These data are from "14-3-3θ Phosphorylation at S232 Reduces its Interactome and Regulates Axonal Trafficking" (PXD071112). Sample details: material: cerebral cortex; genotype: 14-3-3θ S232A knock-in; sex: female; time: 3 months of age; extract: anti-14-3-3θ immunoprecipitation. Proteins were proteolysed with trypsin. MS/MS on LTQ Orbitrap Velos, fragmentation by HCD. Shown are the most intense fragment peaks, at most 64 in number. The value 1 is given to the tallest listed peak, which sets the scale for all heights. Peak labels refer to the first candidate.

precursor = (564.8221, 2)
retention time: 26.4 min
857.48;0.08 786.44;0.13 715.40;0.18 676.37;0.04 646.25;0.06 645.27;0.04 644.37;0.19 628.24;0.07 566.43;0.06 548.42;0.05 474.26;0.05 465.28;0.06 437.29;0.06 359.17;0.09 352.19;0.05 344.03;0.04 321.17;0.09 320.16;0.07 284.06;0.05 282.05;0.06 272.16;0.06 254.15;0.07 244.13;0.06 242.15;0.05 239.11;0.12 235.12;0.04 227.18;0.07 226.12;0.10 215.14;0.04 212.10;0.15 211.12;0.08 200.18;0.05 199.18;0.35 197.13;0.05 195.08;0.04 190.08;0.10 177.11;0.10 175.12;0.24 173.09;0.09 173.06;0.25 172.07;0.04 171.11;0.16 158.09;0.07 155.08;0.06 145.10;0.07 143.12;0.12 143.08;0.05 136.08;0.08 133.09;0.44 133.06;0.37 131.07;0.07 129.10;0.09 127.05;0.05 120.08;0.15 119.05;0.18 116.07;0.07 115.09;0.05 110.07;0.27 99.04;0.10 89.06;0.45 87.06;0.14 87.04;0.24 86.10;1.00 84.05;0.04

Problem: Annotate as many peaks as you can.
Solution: 175.12 = y1 +R, 474.26 = y4 +AVE, 644.37 = y6 +GL, 715.40 = y7 +A, 786.44 = y8 +A, 857.48 = y9 +A, 171.11 = b2 +VA, 272.16 = b3 +T, 158.09 = y1-NH3, 254.15 = b3-H2O, 143.12 = a2, 226.12 = int. ATA-H2O, 244.13 = int. ATA, 86.10 = immonium L/I

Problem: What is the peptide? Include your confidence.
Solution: VATAAAGLAVER
Assignment confidence: 99%

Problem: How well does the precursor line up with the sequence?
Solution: theoretical_mz=564.8222; error=-0.2 ppm.

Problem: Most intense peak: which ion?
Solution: That peak, m/z 86.10, is immonium L/I: the immonium ion of leucine or isoleucine.

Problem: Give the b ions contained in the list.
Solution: b2 and b3.

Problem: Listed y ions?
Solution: y1, y4, y6, y7, y8 and y9.